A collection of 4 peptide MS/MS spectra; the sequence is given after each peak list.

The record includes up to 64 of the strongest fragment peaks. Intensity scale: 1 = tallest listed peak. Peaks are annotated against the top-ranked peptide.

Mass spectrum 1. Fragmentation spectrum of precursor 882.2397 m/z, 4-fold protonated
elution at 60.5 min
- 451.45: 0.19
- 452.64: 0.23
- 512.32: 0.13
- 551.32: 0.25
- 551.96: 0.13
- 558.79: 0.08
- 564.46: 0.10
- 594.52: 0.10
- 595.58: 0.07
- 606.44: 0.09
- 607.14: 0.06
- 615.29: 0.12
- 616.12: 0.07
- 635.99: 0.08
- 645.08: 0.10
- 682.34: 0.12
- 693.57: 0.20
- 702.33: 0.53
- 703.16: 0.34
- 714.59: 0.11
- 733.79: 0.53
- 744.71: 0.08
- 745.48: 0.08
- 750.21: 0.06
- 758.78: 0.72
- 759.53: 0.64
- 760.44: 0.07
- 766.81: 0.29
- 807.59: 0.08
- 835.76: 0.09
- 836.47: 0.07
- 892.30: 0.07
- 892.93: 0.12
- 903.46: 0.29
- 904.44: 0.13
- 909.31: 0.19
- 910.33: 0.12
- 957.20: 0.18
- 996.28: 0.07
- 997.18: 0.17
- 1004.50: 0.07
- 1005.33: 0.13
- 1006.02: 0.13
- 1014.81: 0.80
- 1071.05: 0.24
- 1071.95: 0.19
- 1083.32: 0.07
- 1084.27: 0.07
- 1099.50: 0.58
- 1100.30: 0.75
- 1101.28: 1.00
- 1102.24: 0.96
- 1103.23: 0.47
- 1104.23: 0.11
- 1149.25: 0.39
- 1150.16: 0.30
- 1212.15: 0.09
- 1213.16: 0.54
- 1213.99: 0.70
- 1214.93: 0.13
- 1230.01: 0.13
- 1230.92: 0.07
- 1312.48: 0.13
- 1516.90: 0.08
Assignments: y1 = 451.45 | y2 = 564.46 | y5 = 903.46 | y5 2+ = 452.64 | y6 = 1004.50 | y7 2+ = 551.32 | y8 2+ = 615.29 | y11 2+ = 750.21 | b7 2+ = 558.79 | b8 2+ = 594.52 | b9 2+ = 645.08 | b10 2+ = 702.33 | b11 = 1516.90 | b11 2+ = 758.78 | b13 2+ = 835.76 | b14 2+ = 892.93 | b16 2+ = 1014.81 | b17 2+ = 1071.05 | b18 2+ = 1099.50 | b19 2+ = 1149.25 | b20 2+ = 1213.16 | b22 2+ = 1312.48 | y3 or y10 2+ = 693.57 | b12 2+ or y12 2+ = 807.59 | y15 2+ or b15 2+ = 957.20 | y5 M+1 = 904.44
Possible sequences:
  (+304.21)-IHISDVM(+15.99)ATDLPGLEDLGVQPTPLELK(+304.21) - very high, 99%
Elemental formula: C143[13C]14H261N37[15N]2O49S
Bond coverage: 16 of 26
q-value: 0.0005

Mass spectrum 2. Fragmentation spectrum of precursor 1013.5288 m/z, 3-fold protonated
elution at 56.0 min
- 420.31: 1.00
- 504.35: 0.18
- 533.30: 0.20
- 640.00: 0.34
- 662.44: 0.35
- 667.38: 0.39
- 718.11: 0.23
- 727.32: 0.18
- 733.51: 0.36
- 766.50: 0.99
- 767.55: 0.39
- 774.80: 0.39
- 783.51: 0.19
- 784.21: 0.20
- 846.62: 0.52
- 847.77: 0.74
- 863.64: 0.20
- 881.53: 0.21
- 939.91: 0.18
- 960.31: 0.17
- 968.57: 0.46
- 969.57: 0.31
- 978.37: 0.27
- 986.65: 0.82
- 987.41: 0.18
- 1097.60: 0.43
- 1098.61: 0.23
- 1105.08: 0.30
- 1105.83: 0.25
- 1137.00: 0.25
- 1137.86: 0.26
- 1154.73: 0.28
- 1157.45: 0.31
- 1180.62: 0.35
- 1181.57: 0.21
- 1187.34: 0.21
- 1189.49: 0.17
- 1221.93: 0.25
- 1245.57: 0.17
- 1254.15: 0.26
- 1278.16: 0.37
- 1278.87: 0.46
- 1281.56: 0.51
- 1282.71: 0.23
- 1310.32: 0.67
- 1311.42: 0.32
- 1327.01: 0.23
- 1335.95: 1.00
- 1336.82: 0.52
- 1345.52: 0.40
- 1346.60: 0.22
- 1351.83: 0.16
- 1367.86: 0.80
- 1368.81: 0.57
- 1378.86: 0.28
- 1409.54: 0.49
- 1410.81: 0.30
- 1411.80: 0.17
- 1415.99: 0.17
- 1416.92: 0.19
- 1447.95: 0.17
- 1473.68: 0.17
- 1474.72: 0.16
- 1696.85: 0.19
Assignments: y4 = 504.35 | y5 = 667.38 | y6 = 766.50 | y7 = 881.53 | y8 = 968.57 | y9 = 1097.60 | y12 = 1473.68 | y18 2+ = 1189.49 | y20 2+ = 1310.32 | b1 = 420.31 | b2 = 533.30 | b3 = 662.44 | b4 = 733.51 | b5 = 846.62 | b6 = 1278.87 | b6 2+ = 640.00 | b8 2+ = 727.32 | b9 2+ = 783.51 | b10 2+ = 847.77 | b15 2+ = 1137.00 | y6 M+1 = 767.55 | y8 M+1 = 969.57 | y9 M+1 = 1098.61 | y12 M+1 = 1474.72
Possible sequences:
  (+304.21)-DIEALK(+304.21)SSLQTM(+15.99)ESDVYTEVR - very high, 99%
Elemental formula: C116[13C]14H216N32[15N]2O46S
Bond coverage: 15 of 20
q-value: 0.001

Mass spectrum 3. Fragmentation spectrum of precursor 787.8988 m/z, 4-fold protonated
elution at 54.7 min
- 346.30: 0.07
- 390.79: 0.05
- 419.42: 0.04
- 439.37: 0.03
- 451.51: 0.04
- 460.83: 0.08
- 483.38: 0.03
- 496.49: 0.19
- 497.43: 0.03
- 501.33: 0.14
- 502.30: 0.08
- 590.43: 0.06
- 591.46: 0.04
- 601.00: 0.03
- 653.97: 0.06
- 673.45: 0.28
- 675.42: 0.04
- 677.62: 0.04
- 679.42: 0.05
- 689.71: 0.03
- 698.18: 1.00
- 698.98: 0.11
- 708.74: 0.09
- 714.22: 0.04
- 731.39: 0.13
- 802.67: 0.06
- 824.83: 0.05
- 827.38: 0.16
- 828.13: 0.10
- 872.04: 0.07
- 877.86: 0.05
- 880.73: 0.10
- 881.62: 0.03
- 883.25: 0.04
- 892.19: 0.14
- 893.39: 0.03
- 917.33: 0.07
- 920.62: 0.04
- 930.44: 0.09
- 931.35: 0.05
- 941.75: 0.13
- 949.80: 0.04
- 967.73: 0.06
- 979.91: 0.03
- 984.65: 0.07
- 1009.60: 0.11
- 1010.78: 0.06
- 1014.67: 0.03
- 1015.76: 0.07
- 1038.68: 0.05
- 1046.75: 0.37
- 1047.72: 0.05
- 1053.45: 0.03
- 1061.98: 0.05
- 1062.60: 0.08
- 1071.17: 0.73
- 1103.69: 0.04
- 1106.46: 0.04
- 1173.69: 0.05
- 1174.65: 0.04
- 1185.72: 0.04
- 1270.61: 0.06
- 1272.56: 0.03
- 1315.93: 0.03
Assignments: y4 = 501.33 | y8 = 917.33 | y11 = 1173.69 | y12 = 1272.56 | b3 = 679.42 | b7 = 1009.60 | y4-H2O = 483.38 | b14-H2O 2+ = 880.73 | b15-H2O 2+ or b15-NH3 2+ = 930.44 | b7 M+1 = 1010.78 | y11 M+1 = 1174.65
Possible sequences:
  (+304.21)-NM(+15.99)ITGTAPLDGC(+57.02)ILVVAANDGPM(+15.99)PQTR - high, 90%
Elemental formula: C125[13C]7H222N37[15N]O44S3
Bond coverage: 6 of 26
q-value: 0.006

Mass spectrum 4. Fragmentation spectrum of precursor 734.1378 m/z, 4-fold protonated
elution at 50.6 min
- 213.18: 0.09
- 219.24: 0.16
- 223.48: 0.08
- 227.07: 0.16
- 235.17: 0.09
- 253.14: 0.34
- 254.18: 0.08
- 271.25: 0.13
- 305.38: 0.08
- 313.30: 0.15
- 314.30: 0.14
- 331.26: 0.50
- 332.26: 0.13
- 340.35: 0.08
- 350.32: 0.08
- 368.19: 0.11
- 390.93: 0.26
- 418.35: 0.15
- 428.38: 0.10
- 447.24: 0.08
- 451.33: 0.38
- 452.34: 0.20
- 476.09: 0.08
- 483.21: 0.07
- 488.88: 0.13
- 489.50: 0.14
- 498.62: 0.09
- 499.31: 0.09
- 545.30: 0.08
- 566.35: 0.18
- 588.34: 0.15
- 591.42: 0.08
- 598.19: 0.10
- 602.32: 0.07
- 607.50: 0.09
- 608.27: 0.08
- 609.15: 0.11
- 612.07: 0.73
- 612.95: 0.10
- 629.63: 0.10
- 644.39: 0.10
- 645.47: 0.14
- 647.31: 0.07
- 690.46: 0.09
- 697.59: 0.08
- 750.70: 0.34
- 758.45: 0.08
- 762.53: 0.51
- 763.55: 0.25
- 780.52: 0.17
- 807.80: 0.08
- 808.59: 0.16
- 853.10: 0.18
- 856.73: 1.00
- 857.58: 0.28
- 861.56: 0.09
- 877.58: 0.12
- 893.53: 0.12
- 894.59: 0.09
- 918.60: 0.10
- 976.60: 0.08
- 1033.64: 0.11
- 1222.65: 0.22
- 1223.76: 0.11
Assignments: y2 = 331.26 | y3 2+ = 223.48 | y10 2+ = 607.50 | y13 2+ = 750.70 | y14 2+ = 807.80 | y15 2+ = 856.73 | b4 = 780.52 | b4 2+ = 390.93 | b5 = 893.53 | b5 2+ = 447.24 | b8 = 1222.65 | b8 2+ = 612.07 | y2-H2O = 313.30 | y5-H2O = 644.39 | y6-NH3 = 758.45 | b2-NH3 = 591.42 | b4-H2O = 762.53 | b6-H2O = 976.60 | b4-H2O M+1 = 763.55 | b8 M+1 = 1223.76
Possible sequences:
  (+304.21)-FRGDITLDPDTANPELVLSEDRR - very high, 99%
Elemental formula: C119[13C]7H205N36[15N]O43
Bond coverage: 8 of 22
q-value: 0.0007

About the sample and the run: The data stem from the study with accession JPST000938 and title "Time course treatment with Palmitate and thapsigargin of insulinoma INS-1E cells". Sample from Rattus rattus. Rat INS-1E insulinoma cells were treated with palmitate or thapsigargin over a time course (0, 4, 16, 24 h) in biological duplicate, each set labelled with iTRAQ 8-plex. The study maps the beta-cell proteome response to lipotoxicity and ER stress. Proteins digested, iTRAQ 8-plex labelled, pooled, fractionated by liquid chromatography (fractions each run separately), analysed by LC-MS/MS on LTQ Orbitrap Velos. The protease used was trypsin. The spectra come from LTQ Orbitrap Velos, and fragmentation was by CID. MS2 resolution: low (0.5 m/z tolerance).